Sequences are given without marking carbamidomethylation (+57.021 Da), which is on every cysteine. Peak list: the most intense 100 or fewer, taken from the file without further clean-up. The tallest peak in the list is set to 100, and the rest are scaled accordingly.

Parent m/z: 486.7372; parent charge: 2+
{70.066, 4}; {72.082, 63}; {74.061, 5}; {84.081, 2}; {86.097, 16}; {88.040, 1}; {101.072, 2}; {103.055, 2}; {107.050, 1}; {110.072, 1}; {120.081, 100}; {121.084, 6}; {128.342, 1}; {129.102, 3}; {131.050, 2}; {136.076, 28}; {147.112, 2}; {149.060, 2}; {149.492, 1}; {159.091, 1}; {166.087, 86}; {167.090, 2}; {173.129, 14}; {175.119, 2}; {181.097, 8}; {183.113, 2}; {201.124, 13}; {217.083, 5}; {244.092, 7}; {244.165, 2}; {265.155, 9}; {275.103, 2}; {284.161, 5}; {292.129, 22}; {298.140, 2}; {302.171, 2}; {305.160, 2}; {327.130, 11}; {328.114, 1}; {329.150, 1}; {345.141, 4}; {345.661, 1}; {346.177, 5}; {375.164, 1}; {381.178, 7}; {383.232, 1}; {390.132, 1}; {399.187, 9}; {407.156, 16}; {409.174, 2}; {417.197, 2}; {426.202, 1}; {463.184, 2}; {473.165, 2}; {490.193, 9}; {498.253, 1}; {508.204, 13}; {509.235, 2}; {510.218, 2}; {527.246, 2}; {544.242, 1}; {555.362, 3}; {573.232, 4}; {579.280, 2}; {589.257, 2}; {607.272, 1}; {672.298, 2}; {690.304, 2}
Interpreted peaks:
72.082: imm V
74.061: imm T
88.040: imm D
101.072: imm Q
120.081: imm F
121.084: imm F isotope
136.076: imm Y
166.087: y1
167.090: y1 isotope
173.129: internal TV-CO
183.113: internal TV-H2O
201.124: internal TV
217.083: internal DT
244.092: internal QD
265.155: y2
275.103: b2-NH3
284.161: internal TVT-H2O
292.129: b2
302.171: internal TVT
327.130: internal QDT-H2O
345.141: internal QDT
390.132: b3-NH3
407.156: b3
417.197: internal DTVT
490.193: b4-H2O
508.204: b4
579.280: a5
589.257: b5-H2O
607.272: b5
690.304: b6-H2O
Call: YQDTVTVF (confidence 99%)
Formula: C45H65N9O15
Error: -0.2 ppm
Intensity explained: 80%
Bond coverage: 6 of 7
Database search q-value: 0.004
Source protein: Pyruvate decarboxylase (BJF96_g10023, A0A2J8D0J1)
Protein positions: 503-510
Neutral mass: 971.460 Da

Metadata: Sample from Verticillium dahliae JR2. Recorded for this sample: strain: JR2; material: mycelium; medium: potato dextrose medium; time: 72 h growth; extract: GFP-Trap affinity pull-down. Digest: trypsin. Data were collected on Q Exactive HF. Charge deconvolution was applied to those fragments whose charge was readable.